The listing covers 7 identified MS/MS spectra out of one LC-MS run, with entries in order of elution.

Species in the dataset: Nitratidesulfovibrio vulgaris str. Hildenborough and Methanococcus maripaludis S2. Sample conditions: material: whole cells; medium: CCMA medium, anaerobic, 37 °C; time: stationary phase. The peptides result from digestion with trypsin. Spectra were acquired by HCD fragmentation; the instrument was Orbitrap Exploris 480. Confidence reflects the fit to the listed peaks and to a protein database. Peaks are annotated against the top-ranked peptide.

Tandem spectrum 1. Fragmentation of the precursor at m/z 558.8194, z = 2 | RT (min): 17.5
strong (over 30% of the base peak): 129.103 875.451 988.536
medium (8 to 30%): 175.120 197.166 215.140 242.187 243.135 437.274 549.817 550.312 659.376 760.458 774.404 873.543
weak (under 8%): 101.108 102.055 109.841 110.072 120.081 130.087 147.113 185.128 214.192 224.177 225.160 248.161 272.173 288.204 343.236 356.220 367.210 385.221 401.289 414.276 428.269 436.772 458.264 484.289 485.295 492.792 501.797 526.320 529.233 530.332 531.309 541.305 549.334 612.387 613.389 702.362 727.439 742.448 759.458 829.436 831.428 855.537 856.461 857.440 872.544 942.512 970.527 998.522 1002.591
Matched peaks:
101.108 a1
102.055 Imm-E
175.120 y1
214.192 a2
215.140 internal-LT
224.177 b2-H2O
225.160 b2-NH3
242.187 b2
288.204 y2
343.236 b3
401.289 y3
458.264 b4
530.332 y4
549.817 precursor-H2O^2
659.376 y5
774.404 y6
829.436 b7
857.440 y7-H2O
875.451 y7
942.512 b8
970.527 y8-H2O
988.536 y8
Best hit: KLTDEELIR 99%
Order taken from the database: none
Probably co-isolated: LEIFKVHTK [z=2] - y1 147.113, b2 243.135, y2 248.161, b3 356.220, y3 385.221, y4 484.289, y5 612.387, y6 759.458, y7 872.544

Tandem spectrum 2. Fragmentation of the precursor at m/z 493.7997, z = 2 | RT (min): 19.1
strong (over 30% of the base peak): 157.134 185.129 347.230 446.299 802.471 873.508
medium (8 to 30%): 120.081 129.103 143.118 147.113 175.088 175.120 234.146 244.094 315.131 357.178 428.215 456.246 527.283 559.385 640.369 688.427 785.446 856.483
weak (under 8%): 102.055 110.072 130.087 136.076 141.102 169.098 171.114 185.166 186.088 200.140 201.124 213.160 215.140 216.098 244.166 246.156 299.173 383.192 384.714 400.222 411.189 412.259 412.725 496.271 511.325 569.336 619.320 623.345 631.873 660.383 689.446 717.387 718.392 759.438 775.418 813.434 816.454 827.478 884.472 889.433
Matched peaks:
102.055 Imm-E
129.103 y1-H2O
130.087 y1-NH3
147.113 y1
157.134 a2
185.129 b2
185.166 internal-IV-CO
186.088 internal-AN
201.124 internal-LS
213.160 internal-IV
215.140 y4-NH3^2
216.098 internal-NE-CO
234.146 y2
244.094 internal-NE
299.173 b3
315.131 internal-ANE
347.230 y3
357.178 internal-NEI
400.222 a4
411.189 b4-NH3
428.215 b4
446.299 y4
456.246 internal-NEIV
559.385 y5
623.345 b6-NH3
640.369 b6
688.427 y6
785.446 y7-NH3
802.471 y7
856.483 y8-NH3
873.508 y8
Best hit: IANEIVLSK 99%
Order taken from the database: none

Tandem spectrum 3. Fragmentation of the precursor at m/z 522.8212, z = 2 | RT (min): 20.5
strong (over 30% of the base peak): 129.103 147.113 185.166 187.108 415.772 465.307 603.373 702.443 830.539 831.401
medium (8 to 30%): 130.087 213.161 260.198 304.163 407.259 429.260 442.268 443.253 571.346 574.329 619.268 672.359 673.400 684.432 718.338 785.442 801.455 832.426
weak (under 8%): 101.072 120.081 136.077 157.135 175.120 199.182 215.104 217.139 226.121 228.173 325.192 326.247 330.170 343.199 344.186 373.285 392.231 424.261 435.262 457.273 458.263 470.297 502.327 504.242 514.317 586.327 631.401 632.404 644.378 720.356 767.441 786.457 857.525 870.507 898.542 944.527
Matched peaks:
129.103 y1-H2O
130.087 y1-NH3
147.113 y1
187.108 a2
215.104 b2
228.173 internal-VK
260.198 y2
325.192 b3-H2O
330.170 internal-VTE
343.199 b3
344.186 internal-TEI
373.285 y3
407.259 y7-NH3^2
415.772 y7^2
424.261 b4-H2O
442.268 b4
443.253 internal-VTEI
458.263 internal-KVTE
465.307 y8^2
502.327 y4
603.373 y5
672.359 b6
684.432 y6-H2O
702.443 y6
785.442 b7
830.539 y7
Best hit: DVKVTEIIK 99%
Order taken from the database: none

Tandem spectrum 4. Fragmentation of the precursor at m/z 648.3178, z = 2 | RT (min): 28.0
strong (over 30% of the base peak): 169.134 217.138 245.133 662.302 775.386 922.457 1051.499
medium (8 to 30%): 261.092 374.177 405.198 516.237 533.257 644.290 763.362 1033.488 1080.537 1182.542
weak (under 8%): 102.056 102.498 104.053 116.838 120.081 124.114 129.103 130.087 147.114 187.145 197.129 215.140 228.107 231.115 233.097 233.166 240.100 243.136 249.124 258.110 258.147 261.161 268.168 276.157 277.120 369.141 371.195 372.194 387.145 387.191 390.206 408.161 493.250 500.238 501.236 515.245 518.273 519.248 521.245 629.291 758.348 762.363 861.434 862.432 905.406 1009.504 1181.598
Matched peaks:
102.056 Imm-E
104.053 Imm-M
120.081 Imm-F
129.103 y1-H2O
130.087 y1-NH3
147.114 y1
215.140 internal-IE-CO
217.138 a2
233.097 internal-ME-CO
233.166 internal-FI-CO
240.100 internal-EQ-H2O
243.136 internal-IE
245.133 b2
249.124 internal-EF-CO
258.110 internal-EQ
258.147 y2-H2O
261.092 internal-ME
261.161 internal-FI
276.157 y2
277.120 internal-EF
371.195 internal-IEQ
372.194 internal-EFI-H2O
374.177 b3
387.191 y3-H2O
390.206 internal-EFI
405.198 y3
408.161 internal-MEF
493.250 a4
500.238 internal-IEQE
515.245 y4-H2O
516.237 y4-NH3
519.248 internal-EFIE
521.245 b4
533.257 y4
644.290 y5-H2O
662.302 y5
775.386 y6
922.457 y7
1033.488 y8-H2O
1051.499 y8
1182.542 y9
Best hit: LMEFIEQEEK 99%
Order taken from the database: none

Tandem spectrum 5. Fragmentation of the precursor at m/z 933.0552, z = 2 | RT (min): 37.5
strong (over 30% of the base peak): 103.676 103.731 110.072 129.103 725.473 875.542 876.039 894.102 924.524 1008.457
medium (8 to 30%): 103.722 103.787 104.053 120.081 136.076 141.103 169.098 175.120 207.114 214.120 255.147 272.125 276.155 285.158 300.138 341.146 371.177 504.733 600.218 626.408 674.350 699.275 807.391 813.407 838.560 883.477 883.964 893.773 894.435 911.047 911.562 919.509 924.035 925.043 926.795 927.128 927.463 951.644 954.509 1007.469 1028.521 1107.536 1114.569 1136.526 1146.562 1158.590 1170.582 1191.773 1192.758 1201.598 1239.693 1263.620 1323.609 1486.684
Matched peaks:
175.120 y1
255.147 y2-NH3
626.408 y6
674.350 b6
875.542 y16^2
876.039 y16^2 M+1
924.035 precursor-H2O^2
924.524 precursor-NH3^2
1239.693 b11
Best hit: DTTTVRPILIEAGILPR 90%
Order taken from the database: T2-R6, P7-E11, A12-P16

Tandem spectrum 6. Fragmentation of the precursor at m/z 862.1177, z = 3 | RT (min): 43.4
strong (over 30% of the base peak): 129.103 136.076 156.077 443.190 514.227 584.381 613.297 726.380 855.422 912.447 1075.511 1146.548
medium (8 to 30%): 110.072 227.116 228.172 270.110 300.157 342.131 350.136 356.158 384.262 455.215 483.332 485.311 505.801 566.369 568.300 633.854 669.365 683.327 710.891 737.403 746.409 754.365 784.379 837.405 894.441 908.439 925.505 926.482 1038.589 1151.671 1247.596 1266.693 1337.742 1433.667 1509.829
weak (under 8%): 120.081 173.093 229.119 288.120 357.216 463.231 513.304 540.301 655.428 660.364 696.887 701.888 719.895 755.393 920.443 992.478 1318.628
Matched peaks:
110.072 Imm-H
136.076 Imm-Y
156.077 y1
173.093 internal-AT
227.116 y2
228.172 b2
229.119 internal-DL
270.110 internal-DAT-H2O
288.120 internal-DAT
300.157 internal-LDA
342.131 internal-PED
350.136 internal-YGE
356.158 y3
357.216 internal-LAAT
384.262 internal-KLAA
443.190 y4
455.215 internal-PEDL
483.332 b5
514.227 y5
566.369 b6-H2O
568.300 internal-PEDLL
584.381 b6
613.297 y6
633.854 b12^2
660.364 b13-H2O^2
669.365 b13^2
683.327 internal-PEDLLD
710.891 b14-H2O^2
719.895 b14^2
726.380 y7
746.409 b15-H2O^2
837.405 y8-H2O
855.422 y8
894.441 y9-H2O
912.447 y9
925.505 b9
1038.589 b10
1075.511 y10
1146.548 y11
1151.671 b11
1247.596 y12
1266.693 b12
1318.628 y13
1337.742 b13
1433.667 y14
1509.829 b15
Best hit: VKLAATPEDLLDATAYGELVASEAH 98%
Order taken from the database: V1-K2, L3-A5, P7-D9

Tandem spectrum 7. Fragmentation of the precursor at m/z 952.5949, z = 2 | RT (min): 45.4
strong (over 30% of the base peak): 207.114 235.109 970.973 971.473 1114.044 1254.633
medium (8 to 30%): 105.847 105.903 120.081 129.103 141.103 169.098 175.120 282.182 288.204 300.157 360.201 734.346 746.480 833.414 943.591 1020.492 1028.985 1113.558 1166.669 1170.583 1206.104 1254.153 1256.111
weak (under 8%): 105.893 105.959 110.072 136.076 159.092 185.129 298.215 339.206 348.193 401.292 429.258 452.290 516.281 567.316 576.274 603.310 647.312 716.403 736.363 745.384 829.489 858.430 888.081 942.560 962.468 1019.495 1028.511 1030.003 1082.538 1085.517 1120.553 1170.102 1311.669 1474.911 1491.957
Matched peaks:
175.120 y1
288.204 y2
300.157 b3
401.292 y3
746.480 y13^2
888.081 y16^2
943.591 precursor-H2O^2
1474.911 y13-NH3
1491.957 y13
Best hit: ELGIPAIIGIQRLEILR 90%
Order taken from the database: L2-G3, P5-E14
Probably co-isolated: LALMMPGADAPRPHFHVAVLDPAAQDAALLLAEDLR [z=4] - b2 185.129, b3 298.215, b4 429.258, y6 716.403, y7 829.489, b10 971.473